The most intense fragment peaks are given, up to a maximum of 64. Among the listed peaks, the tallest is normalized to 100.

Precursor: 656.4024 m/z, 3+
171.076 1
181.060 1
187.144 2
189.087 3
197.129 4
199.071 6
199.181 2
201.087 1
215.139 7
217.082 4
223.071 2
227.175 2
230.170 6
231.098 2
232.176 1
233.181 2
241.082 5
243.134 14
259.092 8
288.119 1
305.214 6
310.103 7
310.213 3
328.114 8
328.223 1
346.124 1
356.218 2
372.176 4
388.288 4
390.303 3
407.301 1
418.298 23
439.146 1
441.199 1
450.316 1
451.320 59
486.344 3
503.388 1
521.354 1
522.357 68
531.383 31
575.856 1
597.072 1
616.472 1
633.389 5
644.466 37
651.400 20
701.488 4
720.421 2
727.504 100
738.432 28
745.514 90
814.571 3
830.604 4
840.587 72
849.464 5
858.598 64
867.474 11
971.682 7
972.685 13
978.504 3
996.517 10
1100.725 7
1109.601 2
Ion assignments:
- y1, 451.320
- y2, 522.357
- y3, 651.400
- y4, 738.432
- y5, 867.474
- y6, 996.517
- y7, 1109.601
- b1, 418.298
- b2, 531.383
- b3, 644.466
- b4, 745.514
- b5, 858.598
- b6, 971.682
- b7, 1100.725
- y3-H2O, 633.389
- y4-H2O, 720.421
- y5-H2O, 849.464
- y6-H2O, 978.504
- b4-H2O, 727.504
- b5-H2O, 840.587
- a1, 390.303
- a2, 503.388
- a3, 616.472
- a5, 830.604
- int IT-CO, 187.144
- int ES-CO, 189.087
- int IT-H2O, 197.129
- int ES-H2O, 199.071
- int II-CO, 199.181
- int EA, 201.087
- int IT, 215.139
- int ES, 217.082
- int II, 227.175
- int EE-CO, 231.098
- int EE-H2O, 241.082
- int IE, 243.134
- int EE, 259.092
- int SEA, 288.119
- int IIT-H2O, 310.213
- int EES-H2O, 328.114
- int IIT, 328.223
- int EES, 346.124
- int IIE, 356.218
- int IEE, 372.176
- intact tag, 305.214
Putative peptide: (tmtpro)-IIITIIEESEAK(tmtpro) 0.99
Calculated mass: 1966.1847 Da
Error: +0.3 ppm
Intensity explained: 93%
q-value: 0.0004
Species: Python bivittatus
Measured neutral mass: 1966.185 Da
Order not shown by the fragments: none

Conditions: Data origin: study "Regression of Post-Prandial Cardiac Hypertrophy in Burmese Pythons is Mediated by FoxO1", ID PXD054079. Source organism: Python bivittatus. Experimental condition: material: heart ventricle tissue; mixed: pooled feeding timepoints (TMT multiplex). Protein digestion was performed with trypsin. The mass spectrometer used for acquisition was Q Exactive HF-X. Fragment m/z values are singly charged equivalents where a charge could be assigned, and as recorded otherwise.